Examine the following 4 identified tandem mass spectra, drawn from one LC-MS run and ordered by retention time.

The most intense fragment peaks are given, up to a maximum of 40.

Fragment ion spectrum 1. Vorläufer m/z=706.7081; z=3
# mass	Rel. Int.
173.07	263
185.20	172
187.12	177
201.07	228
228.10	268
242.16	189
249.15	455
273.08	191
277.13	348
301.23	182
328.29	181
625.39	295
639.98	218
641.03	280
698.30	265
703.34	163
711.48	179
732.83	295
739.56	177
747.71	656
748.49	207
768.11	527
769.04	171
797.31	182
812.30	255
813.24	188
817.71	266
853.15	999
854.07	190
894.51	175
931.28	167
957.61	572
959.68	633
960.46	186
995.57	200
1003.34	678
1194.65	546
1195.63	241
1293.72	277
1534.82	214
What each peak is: y7 894.51, y8 +T 995.57, y11 +GAA 1194.65, y12 +V 1293.72, y13++ +Q 711.48, y14 +I 1534.82, y14++ 768.11, y15++ +V 817.71, y16++ +A 853.15, y18++ +GV 931.28, y19++ +G 959.68, y20++ +S 1003.34, b2 +LS 201.07, y11 iso1 1195.63
Best hit: LSGGVAVIQVGAATETEMKEK
Match probability: 99%
Calculated mass: 2117.1038 Da; Share of listed intensity explained: 44%; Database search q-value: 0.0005; Measured neutral mass: 2117.102 Da; Residues the ladder does not order: G4-V5, G11-A13, E15-K21

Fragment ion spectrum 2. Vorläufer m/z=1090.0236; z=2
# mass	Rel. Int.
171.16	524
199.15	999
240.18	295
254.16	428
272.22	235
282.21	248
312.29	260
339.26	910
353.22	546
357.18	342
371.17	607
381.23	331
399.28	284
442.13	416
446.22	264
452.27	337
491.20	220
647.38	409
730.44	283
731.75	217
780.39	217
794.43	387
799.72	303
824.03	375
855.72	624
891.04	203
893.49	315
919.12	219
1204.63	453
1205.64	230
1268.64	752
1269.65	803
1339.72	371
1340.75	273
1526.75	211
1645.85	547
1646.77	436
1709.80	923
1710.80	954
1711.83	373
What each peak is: y4 491.20, y6 +GV 647.38, y7 +M[+15.9949] 794.43, y8 +V 893.49, y11 +PMF 1268.64, y12 +A 1339.72, y16 1709.80, y16++ 855.72, y17++ +A 891.04, b2 +VV 199.15, b3 +I 312.29, b4 +S 399.28, b4-H2O 381.23, b5-H2O 452.27, a2 171.16, y12 iso1 1340.75, y16 iso1 1710.80
Best hit: VVISAPSADAPMFVM[+15.9949]GVNDDK
Match probability: 98%
Calculated mass: 2178.0337 Da; Share of listed intensity explained: 48%; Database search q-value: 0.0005; Measured neutral mass: 2178.033 Da; Residues the ladder does not order: P6-D9, P11-F13, G16-V17, N18-K21

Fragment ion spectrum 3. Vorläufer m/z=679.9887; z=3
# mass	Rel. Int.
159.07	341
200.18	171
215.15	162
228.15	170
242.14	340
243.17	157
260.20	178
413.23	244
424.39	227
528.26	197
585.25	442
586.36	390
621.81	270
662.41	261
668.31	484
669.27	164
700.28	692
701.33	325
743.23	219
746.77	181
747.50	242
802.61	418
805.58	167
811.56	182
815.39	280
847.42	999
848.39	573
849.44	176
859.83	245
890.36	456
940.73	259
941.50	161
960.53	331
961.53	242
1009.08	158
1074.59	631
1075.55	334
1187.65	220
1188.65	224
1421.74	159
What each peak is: y3 +HEK 413.23, y4 +D 528.26, y5 +G 585.25, y6 +D 700.28, y7 +F 847.42, y7++ 424.39, y8 +L 960.53, y9 +N 1074.59, y10 +L 1187.65, y11++ +F 668.31, y12 +S 1421.74, y16++ 890.36, y17++ +T 940.73, b2 +GT 159.07, b3 +T 260.20, b3-H2O 242.14, y13++ or b15-H2O++ 746.77, y6 iso1 701.33, y7 iso1 848.39, y8 iso1 961.53, y9 iso1 1075.55
Best hit: GTTGTQASFLNLFDGDHEK
Match probability: 99%
Calculated mass: 2036.9439 Da; Share of listed intensity explained: 65%; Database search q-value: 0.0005; Measured neutral mass: 2036.944 Da; Residues the ladder does not order: G1-T2, G4-A7, H17-K19

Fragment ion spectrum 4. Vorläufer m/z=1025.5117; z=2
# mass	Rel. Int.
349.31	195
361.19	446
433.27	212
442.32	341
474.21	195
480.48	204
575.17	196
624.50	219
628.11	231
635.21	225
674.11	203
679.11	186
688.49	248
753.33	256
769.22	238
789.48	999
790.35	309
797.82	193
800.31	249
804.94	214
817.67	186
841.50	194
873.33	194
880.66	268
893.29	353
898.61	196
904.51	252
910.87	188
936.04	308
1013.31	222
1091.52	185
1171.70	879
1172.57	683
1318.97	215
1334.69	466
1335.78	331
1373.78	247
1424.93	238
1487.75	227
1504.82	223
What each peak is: y7 789.48, y8 +D 904.51, y11 +PAV 1171.70, y12 +Y 1334.69, y14 +GI 1504.82, y4-NH3 433.27, y14-NH3 1487.75, y15-H2O++ 817.67, a7 688.49, y7 iso1 790.35, y11 iso1 1172.57, y12 iso1 1335.78
Best hit: DIVAM[+15.9949]GIYPAVDPLESTSR
Match probability: 90%
Calculated mass: 2049.0089 Da; Share of listed intensity explained: 43%; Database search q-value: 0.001; Measured neutral mass: 2049.009 Da; Residues the ladder does not order: D1-M5, G6-I7, P9-V11, P13-R19

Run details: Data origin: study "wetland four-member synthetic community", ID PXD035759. Sample details: organism: Ruminiclostridium cellulolyticum + Desulfovibrio vulgaris + Methanospirillum hungatei + Methanosaeta concilii; strain: H10 + Hildenborough + JF-1 + GP6; material: cells (quad-culture cell pellet); medium: modified VM medium with 10 g/L cellulose. Protein cleavage by trypsin. Run on LTQ Orbitrap Elite, fragmented with HCD. Fragment m/z values are accurate only to about 0.5.